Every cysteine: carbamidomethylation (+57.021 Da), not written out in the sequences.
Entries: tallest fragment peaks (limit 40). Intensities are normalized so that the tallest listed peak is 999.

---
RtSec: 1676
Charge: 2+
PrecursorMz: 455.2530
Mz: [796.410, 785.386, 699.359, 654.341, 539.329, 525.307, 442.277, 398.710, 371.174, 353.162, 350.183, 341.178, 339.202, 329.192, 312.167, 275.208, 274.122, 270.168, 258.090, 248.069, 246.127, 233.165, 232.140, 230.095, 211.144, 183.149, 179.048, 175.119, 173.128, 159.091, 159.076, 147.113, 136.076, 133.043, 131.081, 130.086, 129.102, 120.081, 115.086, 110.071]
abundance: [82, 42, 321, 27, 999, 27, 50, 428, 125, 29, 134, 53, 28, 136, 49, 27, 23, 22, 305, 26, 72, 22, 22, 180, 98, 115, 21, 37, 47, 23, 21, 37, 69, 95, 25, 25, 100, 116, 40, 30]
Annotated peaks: [(133.04, "imm. C(cam)"), (175.12, "y1"), (183.15, "a2"), (211.14, "b2"), (230.10, "int. PC-CO"), (232.14, "y2"), (258.09, "int. PC"), (270.17, "y5++"), (312.17, "y3-NH3"), (329.19, "y3"), (350.18, "y6++"), (353.16, "b3-H2O"), (371.17, "b3"), (398.71, "y7++"), (442.28, "y4"), (539.33, "y5"), (699.36, "y6"), (796.41, "y7")]
Best match: LPCPLPGR
Reliability: confident
Modifications: only the fixed ones
Formula: C40H68N12O10S
Mass error: +1.4 ppm
Explained intensity: 78%
Measured neutral mass: 908.491 Da
Peptide ends: one end was not made by the enzyme

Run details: Conditions of this sample: run type: standard; material: synthetic tryptic peptide pool. Data were collected with HCD fragmentation on Orbitrap Fusion ETD. The sample consists of synthetic peptides.